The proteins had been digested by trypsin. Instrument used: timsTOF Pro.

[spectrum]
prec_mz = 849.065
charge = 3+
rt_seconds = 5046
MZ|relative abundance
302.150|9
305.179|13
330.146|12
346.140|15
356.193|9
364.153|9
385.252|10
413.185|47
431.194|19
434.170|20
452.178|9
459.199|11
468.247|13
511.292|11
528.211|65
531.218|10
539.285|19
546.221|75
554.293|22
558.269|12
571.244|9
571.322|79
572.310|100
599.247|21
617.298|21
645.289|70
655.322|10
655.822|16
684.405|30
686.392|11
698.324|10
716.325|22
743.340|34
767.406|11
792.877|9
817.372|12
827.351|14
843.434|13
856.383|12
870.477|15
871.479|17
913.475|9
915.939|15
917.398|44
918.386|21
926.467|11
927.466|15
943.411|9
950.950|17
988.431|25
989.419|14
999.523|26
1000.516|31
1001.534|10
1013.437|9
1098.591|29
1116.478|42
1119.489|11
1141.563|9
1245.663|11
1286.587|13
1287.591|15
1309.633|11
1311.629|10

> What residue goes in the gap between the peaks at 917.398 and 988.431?
Spacing 71.033 -> alanine (A), residue mass 71.037.

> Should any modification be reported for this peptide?
Yes. Modification list: cyclisation to pyroglutamate on the N-terminus, propionamide on C19 and oxidation on M21.

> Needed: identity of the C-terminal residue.
Lysine, i.e. K.

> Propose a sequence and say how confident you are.
(pyro)-QAFTDVATGSLGQGLGAAC(pam)GM(ox)AYTGK
ID confidence: 99%

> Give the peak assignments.
305.179: y3 +TGK
468.247: y4 +Y
539.285: y5 +A
743.340: y7 +GM(ox)
917.398: y8 +C(pam)
459.199: y8++
988.431: y9 +A
1116.478: y11 +GA
1286.587: y13 +GL
792.877: y16++ +LGQ
950.950: y20++
330.146: b3 +(pyro)-QAF
431.194: b4 +T
546.221: b5 +D
645.289: b6 +V
716.325: b7 +A
817.372: b8 +T
413.185: b4-H2O
528.211: b5-H2O
698.324: b7-H2O
856.383: b9-H2O
943.411: b10-H2O
302.150: a3
617.298: a6
346.140: internal FTD-H2O
356.193: internal LGQG
364.153: internal FTD
1287.591: y13 M+1
Likely co-fragmented peptide: NSSYFVEWIPNNVK (2+), giving b4 452.178, y5 571.322, b5 599.247, y6 684.405, y8 999.523, b8 1013.437, y9 1098.591, y10 1245.663